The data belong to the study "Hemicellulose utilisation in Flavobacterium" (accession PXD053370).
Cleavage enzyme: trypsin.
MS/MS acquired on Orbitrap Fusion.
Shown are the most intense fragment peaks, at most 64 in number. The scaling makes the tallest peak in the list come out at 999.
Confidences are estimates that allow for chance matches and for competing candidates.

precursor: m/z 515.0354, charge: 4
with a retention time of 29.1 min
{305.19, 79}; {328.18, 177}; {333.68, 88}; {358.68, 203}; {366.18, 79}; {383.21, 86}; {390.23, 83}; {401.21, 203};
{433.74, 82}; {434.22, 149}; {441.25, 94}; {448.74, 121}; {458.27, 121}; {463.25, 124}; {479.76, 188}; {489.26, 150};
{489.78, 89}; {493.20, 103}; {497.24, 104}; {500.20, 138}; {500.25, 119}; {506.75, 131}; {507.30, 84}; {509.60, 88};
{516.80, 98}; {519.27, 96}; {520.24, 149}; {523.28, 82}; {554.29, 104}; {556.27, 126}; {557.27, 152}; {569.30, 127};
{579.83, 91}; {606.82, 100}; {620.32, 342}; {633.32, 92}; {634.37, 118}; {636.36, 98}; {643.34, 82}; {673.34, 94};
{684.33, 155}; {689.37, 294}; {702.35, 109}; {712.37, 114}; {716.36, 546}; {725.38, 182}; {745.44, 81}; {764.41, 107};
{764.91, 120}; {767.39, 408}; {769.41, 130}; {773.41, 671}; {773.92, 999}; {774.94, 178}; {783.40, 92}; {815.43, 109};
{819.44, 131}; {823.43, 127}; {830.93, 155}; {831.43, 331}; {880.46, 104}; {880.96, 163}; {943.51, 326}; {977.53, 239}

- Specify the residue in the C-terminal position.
  Lysine, symbol K.

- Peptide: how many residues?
  Residues: 19.

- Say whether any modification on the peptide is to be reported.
  The answer is no.

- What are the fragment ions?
  328.18: IVD internal, 390.23: y3, 401.21: SGKQ internal, 519.27: y4, 554.29: y15^3, 569.30: PASGKQ internal, 620.32: y5, 689.37: y12^2, 764.41: y14-H2O^2, 764.91: y14-NH3^2, 767.39: y6, 773.41: y14^2, 773.92: y14^2+i, 830.93: y15^2, 880.46: y7, 977.53: y8

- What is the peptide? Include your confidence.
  {"LAIVDPASGKQPLFTEDKK": 0.99}

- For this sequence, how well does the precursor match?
  By calculation the m/z is 515.0374, which means an error of -3.9 ppm.

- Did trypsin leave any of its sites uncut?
  2; cleavage was missed after K10 and K18.